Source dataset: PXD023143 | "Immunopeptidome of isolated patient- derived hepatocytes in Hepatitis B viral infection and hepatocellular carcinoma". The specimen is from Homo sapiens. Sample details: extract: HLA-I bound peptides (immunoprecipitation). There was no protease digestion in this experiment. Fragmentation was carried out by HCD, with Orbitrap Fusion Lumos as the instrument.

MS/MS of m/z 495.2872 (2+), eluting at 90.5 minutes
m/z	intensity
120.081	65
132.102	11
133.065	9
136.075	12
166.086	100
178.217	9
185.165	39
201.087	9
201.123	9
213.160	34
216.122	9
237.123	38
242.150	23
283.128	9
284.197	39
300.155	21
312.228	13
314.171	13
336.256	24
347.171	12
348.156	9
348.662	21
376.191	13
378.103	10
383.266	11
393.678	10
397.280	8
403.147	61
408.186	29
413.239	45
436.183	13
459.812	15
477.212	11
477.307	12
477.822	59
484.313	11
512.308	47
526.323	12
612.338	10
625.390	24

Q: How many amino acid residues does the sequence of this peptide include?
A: 9 amino acid residues.

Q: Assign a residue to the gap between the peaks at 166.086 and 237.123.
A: The gap comes to 71.037. The residue that fits is alanine (A), residue mass 71.037.

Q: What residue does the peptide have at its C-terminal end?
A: Phenylalanine (F).

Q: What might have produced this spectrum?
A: VLAEVIQAF 99%

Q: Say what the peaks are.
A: {"y1": 166.086, "F immonium": 120.081, "b5": 512.308, "b4": 413.239, "a2": 185.165, "b3": 284.197, "y2": 237.123, "b2": 213.160, "b6": 625.390, "int IQ": 242.150, "int AEV": 300.155, "int LAE": 314.171, "y3-18": 347.171, "a5": 484.313, "int AE": 201.087, "y3-17": 348.156}

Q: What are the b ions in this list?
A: b2, b3, b4, b5 and b6.

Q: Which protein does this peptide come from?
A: Protein C10 (C12orf57, Q99622), residues 19 to 27.

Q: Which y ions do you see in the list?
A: y1 and y2.